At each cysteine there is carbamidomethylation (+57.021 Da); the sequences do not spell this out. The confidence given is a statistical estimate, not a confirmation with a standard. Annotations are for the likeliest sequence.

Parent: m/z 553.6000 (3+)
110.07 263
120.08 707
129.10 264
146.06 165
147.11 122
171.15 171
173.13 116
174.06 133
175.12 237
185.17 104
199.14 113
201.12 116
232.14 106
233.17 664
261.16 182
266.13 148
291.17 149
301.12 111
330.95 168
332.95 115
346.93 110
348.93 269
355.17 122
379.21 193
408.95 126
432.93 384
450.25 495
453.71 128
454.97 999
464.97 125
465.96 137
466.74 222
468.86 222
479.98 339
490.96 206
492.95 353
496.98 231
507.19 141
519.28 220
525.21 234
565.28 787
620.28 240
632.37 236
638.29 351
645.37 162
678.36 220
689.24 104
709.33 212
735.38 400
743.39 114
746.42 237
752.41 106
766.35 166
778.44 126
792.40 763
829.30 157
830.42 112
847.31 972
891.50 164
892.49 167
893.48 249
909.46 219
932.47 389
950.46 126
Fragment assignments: y1 (175.12), y2 (232.14), y3 (379.21), y4 (450.25), y5 (565.28), y6 (678.36), y7 (735.38), y8 (792.40), b2 (266.13), b5 (525.21), b6 (638.29), b7 (709.33), b7 2+ (355.17), b8 (766.35), y10-H2O (932.47), y10-H2O 2+ (466.74), b5-H2O (507.19), b6-H2O (620.28), b10-H2O 2+ (453.71), SL-CO internal (173.13), SL internal (201.12), QDG internal (301.12), immonium H (110.07), immonium F (120.08)
Peptide candidates:
1) HQDGSLAGTGGLDAFGR	0.90
Cleavages seen: 13 of 16 | Species: Homo sapiens | Order not shown by the fragments: H1-Q2, D3-S5

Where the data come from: In terms of species, the sample is from Homo sapiens. Fragmentation = HCD.